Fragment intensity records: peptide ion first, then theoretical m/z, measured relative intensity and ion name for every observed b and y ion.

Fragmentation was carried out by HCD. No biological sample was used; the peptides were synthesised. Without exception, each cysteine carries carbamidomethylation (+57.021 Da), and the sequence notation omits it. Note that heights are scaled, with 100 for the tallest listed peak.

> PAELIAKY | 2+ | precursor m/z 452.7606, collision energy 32
169.097	62	b2+
182.081	24	y1+
298.140	97	b3+
310.176	53	y2+
381.213	38	y3+
411.224	100	b4+
494.297	14	y4+
524.308	19	b5+
595.345	8	b6+
607.381	11	y5+
723.440	1	b7+
736.424	15	y6+
807.461	24	y7+

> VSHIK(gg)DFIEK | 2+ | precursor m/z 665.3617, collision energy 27
147.113	19	y1+
187.108	2	b2+
276.155	21	y2+
324.167	30	b3+
389.239	5	y3+
437.251	12	b4+
527.788	2	b8++
536.308	19	y4+
572.311	100	y8++
592.309	2	b9++
615.828	52	y9++
651.335	12	y5+
679.389	6	b5+
794.416	13	b6+
893.473	36	y6+
941.484	11	b7+
1006.557	34	y7+
1054.568	21	b8+
1143.616	8	y8+
1183.611	17	b9+

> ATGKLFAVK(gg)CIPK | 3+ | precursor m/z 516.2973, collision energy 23
147.113	6	y1+
173.092	17	b2+
244.166	46	y2+
345.203	4	b7++
357.250	5	y3+
380.213	15	y5++
429.747	23	y6++
465.265	10	y7++
517.280	24	y4+
538.800	3	y8++
595.342	2	y9++
595.821	4	b10++
618.361	11	b6+
652.363	25	b11++
659.389	4	y10++
687.900	100	y11++
689.398	34	b7+
700.890	5	b12++
738.424	40	y12++
759.418	31	y5+
788.466	26	b8+
858.487	9	y6+
929.524	3	y7+
1076.592	2	y8+